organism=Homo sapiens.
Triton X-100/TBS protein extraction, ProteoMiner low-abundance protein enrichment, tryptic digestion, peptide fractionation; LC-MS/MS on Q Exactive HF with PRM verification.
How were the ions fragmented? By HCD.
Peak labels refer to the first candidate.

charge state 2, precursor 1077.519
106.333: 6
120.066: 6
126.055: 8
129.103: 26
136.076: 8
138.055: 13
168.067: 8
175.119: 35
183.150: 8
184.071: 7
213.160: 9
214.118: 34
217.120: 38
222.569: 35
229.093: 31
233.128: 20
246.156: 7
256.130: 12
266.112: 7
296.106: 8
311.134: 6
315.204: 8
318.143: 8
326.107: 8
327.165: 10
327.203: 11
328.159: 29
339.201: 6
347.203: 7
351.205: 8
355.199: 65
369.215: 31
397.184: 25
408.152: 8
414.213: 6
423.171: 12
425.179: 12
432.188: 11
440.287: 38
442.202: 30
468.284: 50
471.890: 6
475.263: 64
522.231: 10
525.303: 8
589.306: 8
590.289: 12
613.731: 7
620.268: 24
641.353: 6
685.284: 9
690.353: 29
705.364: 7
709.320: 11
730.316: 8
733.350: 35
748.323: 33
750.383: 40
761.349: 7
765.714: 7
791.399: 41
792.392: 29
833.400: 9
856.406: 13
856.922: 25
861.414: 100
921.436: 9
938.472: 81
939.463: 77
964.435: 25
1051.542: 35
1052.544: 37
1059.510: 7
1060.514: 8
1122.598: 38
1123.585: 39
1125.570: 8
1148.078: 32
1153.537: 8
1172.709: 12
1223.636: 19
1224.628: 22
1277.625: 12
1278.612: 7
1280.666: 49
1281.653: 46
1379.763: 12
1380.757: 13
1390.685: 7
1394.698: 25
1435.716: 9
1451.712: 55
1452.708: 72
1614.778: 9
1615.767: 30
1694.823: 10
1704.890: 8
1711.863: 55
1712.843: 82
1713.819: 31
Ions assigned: y(1) (175.119), y(2) (246.156), y(3) (347.203), y(5) (475.263), y(6) (589.306), y(7) (690.353), y(8) (791.399), y(9) (938.472), y(10) (1051.542), y(11) (1122.598), y(12) (1223.636), y(13) (1280.666), y(15) (1452.708), y(16) (1615.767), y(17) (1712.843), y(17)(2+) (856.922), b(2) (214.118), b(3) (328.159), b(4) (442.202), y(9)-17 (921.436), y(17)-18 (1694.823), b(3)-17 (311.134), b(4)-17 (425.179), b(5)-17 (522.231), b(6)-17 (685.284), a(4) (414.213), internal PYG (318.143), internal NPYG (432.188), imm Y (136.076), y(10)+i (1052.544)
Proposed sequence: VNNNPYGN[Deamidated]GTAIFTTNGATAR, probable; alternatively VNNNPYGNGTAIFTTNGATAR via the M+1 peak, outside chance
Mods: deamidation on N8; Share of listed intensity explained: 37%; Species: Homo sapiens; Order taken from the database: V1-N2, G7-N8, G17-A18